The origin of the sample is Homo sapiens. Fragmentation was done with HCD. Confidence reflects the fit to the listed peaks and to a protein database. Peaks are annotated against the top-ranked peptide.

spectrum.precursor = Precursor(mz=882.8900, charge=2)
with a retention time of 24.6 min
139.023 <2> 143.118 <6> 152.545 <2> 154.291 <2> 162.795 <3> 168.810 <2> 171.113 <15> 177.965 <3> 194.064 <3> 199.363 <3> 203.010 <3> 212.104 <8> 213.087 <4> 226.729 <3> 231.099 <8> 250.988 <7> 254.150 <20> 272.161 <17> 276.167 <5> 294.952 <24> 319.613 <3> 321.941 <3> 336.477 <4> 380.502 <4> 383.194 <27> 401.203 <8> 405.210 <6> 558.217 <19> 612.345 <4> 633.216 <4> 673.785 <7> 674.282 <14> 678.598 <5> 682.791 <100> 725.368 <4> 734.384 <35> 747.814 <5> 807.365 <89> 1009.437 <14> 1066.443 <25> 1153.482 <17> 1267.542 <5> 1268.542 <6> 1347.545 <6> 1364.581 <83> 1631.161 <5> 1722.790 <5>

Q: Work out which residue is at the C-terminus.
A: Arginine, R.

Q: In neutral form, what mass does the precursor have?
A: 1763.765 Da; that is (m/z − 1.00728) times 2.

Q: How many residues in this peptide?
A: 17 residues in total.

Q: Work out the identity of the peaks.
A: {"143.118": "a2", "171.113": "b2", "212.104": "int. PN", "213.087": "int. DP", "231.099": "int. TE", "254.150": "b3-H2O", "272.161": "b3", "276.167": "y2", "383.194": "b4-H2O", "401.203": "b4", "405.210": "y3", "558.217": "int. PNSGSD", "673.785": "y13-H2O++", "674.282": "y13-NH3++", "682.791": "y13++", "807.365": "y7", "1009.437": "y9", "1066.443": "y10", "1153.482": "y11", "1347.545": "y13-NH3", "1364.581": "y13"}

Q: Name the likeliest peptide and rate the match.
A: GLTEPNSGSDPSSMETR
Certainty: very strong, 99%

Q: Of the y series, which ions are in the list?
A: y2, y3, y7, y9, y10, y11 and y13.

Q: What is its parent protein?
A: Glutaryl-CoA dehydrogenase, mitochondrial (GCDH, Q92947), residues 178 to 194.

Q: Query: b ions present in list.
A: b2, b3 and b4.

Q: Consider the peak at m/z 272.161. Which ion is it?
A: The peak at m/z 272.161 is b3: the first 3 residues (GLT), charge 1+.